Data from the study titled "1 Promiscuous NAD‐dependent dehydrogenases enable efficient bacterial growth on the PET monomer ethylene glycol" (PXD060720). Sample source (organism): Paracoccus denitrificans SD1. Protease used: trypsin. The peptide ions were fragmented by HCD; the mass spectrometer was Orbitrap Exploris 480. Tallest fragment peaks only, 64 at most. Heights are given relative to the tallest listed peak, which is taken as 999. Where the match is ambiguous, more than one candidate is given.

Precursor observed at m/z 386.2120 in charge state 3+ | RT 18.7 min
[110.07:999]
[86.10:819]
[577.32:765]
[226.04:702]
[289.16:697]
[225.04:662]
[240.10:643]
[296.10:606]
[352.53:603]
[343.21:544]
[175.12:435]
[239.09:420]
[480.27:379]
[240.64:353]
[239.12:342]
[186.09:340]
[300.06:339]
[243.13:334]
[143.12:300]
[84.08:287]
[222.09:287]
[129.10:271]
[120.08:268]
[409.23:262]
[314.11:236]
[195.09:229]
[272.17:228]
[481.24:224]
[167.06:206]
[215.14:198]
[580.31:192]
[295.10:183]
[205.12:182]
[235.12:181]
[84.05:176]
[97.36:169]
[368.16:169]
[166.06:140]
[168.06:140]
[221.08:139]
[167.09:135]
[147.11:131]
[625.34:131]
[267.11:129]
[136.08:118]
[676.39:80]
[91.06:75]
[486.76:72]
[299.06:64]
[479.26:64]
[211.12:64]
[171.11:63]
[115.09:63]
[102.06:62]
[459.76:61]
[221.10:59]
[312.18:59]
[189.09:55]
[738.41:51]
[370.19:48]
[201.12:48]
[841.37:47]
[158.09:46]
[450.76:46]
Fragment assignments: 110.07 is imm(H) | 86.10 is imm(L/I) | 577.32 is y5 | 289.16 is y5^2 | 352.53 is y9^3 | 343.21 is y3 | 175.12 is y1 | 480.27 is y4 | 240.64 is y4^2 | 239.12 is b2 | 272.17 is y2 | 481.24 is b4 | 580.31 is b5 | 84.05 is imm(E-H2O) | 368.16 is b3 | 676.39 is y6 | 479.26 is internal HELV | 211.12 is a2 | 102.06 is imm(E) | 459.76 is y8^2 | 221.10 is b2-H2O | 158.09 is y1-NH3 | 450.76 is y8-H2O^2
Suggested sequence: THELVPHAPR
Probability: 99%
Mods: none; Bond coverage: 9 of 9; Taxon: Paracoccus denitrificans